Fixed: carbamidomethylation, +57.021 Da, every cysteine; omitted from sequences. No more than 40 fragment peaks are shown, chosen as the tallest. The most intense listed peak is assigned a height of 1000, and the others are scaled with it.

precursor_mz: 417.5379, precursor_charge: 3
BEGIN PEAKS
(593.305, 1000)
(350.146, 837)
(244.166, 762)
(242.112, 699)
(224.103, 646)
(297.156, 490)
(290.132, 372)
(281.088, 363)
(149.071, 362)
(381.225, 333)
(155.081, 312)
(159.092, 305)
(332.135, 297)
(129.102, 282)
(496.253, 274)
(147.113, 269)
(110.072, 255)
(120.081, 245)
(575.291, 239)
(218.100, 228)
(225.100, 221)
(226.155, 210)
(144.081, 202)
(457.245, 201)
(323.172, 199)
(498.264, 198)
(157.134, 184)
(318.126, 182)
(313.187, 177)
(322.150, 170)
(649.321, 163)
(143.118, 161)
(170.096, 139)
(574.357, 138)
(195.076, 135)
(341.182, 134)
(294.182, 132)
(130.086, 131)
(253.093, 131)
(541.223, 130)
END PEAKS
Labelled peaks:
  147.11 y_1
  244.17 y_2
  381.23 y_3
  496.25 y_4
  593.31 y_5
  297.16 y_5^2+
  318.13 b_2
  129.10 y_1-H2O
  130.09 y_1-NH3
  226.16 y_2-H2O
  541.22 b_5-H2O
  290.13 a_2
  224.10 int PGS-H2O
  242.11 int PGS
  341.18 int PGSV
  350.15 int PN[+0.9840]H
  110.07 imm(H)
  159.09 imm(W)
Proposed sequence: WMPGSVPN[+0.9840]HPK
Confidence: confident
Chemical formula: C57H83N15O15S
Monoisotopic mass: 1249.5914 Da
Mass error: +0.4 ppm
Explained intensity: 61%
Bond coverage: 6 of 10
Neutral mass: 1249.592 Da
Order taken from the database: W1-M2, P3-V6

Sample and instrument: Sample from Homo sapiens. The protein sample was treated with trypsin for digestion. Fragmentation method: HCD.